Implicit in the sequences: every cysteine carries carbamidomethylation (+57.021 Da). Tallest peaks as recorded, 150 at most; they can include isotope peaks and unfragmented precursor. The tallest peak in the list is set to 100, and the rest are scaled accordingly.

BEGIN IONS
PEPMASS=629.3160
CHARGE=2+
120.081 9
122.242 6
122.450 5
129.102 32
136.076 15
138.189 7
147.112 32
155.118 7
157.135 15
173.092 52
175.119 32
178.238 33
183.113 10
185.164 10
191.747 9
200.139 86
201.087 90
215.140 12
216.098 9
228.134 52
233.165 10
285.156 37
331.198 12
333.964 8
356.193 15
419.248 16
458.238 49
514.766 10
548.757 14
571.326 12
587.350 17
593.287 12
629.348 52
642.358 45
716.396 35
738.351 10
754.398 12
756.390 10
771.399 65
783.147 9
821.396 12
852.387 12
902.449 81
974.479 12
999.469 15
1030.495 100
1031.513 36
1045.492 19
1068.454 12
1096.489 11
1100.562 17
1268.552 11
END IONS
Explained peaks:
175.12	y1+
458.24	y4+
571.33	y5+
642.36	y6+
771.40	y7+
902.45	y8+
1030.50	y10+
228.13	b2+
285.16	b3+
356.19	b4+
200.14	a2+
173.09	internal EA-CO
201.09	internal EA
Call: NLGAMEAIPADR
Reliability: almost certain
PTMs: none; Elemental formula: C52H88N16O18S; Error: -0.7 ppm; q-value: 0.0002; Precursor neutral mass: 1256.617 Da

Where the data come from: Organisms in this study: Spodoptera frugiperda and Trichoplusia ni. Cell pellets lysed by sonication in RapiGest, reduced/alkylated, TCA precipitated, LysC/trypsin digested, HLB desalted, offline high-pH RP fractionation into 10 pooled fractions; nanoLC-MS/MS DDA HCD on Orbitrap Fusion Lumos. Digested with trypsin. The software merged each recognised isotope cluster into one peak at charge 1.